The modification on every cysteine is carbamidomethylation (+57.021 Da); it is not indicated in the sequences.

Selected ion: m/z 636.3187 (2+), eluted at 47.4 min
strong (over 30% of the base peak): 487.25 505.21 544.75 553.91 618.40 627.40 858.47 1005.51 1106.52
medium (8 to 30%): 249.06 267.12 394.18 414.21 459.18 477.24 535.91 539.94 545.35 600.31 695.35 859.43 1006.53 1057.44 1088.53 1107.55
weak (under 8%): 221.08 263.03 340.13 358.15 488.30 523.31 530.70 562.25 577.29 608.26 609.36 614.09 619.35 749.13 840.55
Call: LTTEHLYFTF
Reliability: very high
Other contenders: nothing close
PTMs: none
Calculated mass: 1270.6234 Da
Error: -0.4 ppm
Bond coverage: 5 of 9
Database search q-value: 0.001
Precursor neutral mass: 1270.623 Da
Peptide ends: one end was not made by the enzyme
Stretches of unproven order: L1-T2, T3-L6
Peak labels:
  627.40 parent-18^2+
  858.47 b7
  1005.51 b8
  553.91 b9^2+
  1106.52 b9
  267.12 y2
  414.21 y3
  1006.53 b8 isotope
  249.06 y2-18
  859.43 b7 isotope
  695.35 b6
  1057.44 y8
  1088.53 b9-18
  1107.55 b9 isotope
  577.29 y4
  840.55 b7-18

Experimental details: Sample conditions: run type: standard; material: synthetic tryptic peptide pool. Precursors were fragmented using CID; instrument: Orbitrap Fusion ETD. Fragment tolerance: 0.5 m/z. Material: synthetic peptides.